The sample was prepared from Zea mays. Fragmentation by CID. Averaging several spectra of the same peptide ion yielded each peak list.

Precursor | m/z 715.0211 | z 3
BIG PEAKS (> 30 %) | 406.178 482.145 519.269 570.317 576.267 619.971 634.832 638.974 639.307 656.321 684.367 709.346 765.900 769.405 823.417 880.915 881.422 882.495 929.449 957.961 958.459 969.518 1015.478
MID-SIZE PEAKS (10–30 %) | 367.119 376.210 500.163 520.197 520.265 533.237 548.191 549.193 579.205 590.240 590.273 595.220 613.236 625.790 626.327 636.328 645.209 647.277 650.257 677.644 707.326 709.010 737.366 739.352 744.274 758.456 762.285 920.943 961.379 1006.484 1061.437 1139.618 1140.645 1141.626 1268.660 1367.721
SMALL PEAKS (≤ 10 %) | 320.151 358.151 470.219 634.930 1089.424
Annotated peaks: y3 406.178 | y4 519.269 | y5 656.321 | y6 769.405 | y7 882.495 | y8 969.518 | y10 1139.618 | y10 2+ 570.317 | y11 1268.660 | y11 2+ 634.832 | y12 1367.721 | y12 2+ 684.367 | y13 2+ 765.900 | y14 2+ 823.417 | y15 2+ 880.915 | y16 2+ 929.449 | y16 3+ 619.971 | y17 2+ 957.961 | y17 3+ 638.974 | y18 2+ 1015.478 | b6 613.236 | b10 1061.437 | y5-NH3 639.307 | y5-NH3 2+ 320.151 | y11-NH3 2+ 626.327 | y16-NH3 2+ 920.943 | y18-H2O 2+ 1006.484 | b6-H2O 595.220 | precursor-H2O 3+ 709.010 | precursor-NH3 3+ 709.346 | internal PDDYV 590.240 | y4 isotope 520.265 | y15 2+ isotope 881.422 | y17 2+ isotope 958.459
Ranking: {"IDGPDDYVEGLSLLHLAC(cam)R": "almost certain, 99%"}
PTMs: carbamidomethylation on C18
Elemental formula: C93H147N25O31S
Intensity explained: 73%
Cleavages seen: 16 of 18